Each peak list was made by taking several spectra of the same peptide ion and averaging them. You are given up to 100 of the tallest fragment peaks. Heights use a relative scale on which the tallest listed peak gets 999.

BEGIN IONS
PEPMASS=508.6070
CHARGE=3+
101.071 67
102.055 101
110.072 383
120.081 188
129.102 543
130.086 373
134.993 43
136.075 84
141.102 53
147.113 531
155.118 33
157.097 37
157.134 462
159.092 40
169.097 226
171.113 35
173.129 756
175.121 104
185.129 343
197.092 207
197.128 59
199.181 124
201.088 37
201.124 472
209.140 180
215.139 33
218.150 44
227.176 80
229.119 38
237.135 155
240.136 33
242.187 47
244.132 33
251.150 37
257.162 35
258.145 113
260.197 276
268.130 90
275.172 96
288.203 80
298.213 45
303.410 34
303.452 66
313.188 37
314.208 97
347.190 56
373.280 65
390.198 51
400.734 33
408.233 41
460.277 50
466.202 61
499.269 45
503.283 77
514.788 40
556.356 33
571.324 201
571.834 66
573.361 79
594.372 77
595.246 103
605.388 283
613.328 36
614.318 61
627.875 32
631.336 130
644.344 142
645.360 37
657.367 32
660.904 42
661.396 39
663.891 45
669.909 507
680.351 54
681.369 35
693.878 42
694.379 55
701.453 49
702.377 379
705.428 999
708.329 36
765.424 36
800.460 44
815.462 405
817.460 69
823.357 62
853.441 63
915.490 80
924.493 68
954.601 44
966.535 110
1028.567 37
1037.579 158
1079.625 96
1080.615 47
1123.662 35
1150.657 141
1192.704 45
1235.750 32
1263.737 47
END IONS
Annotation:
ion	m/z
y1	147.11
y3	347.19
y4	460.28
y5	573.36
y6	701.45
y12++	644.34
y13++	693.88
b2	237.14
b5	466.20
b6	595.25
b7	708.33
b8	823.36
y1-H2O	129.10
y1-NH3	130.09
y2-H2O	258.15
b13-H2O++	680.35
a2	209.14
imm(E)	102.06
imm(H)	110.07
y13++ iso1	694.38
Possible identities:
1. HVGGDELDKLLAEK	99%
Modified residues: none
Chemical formula: C66H110N18O23
Theoretical neutral mass: 1522.7991 Da
Bonds covered: 10 of 13

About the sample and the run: The material is from Escherichia coli. The method of fragmentation was HCD.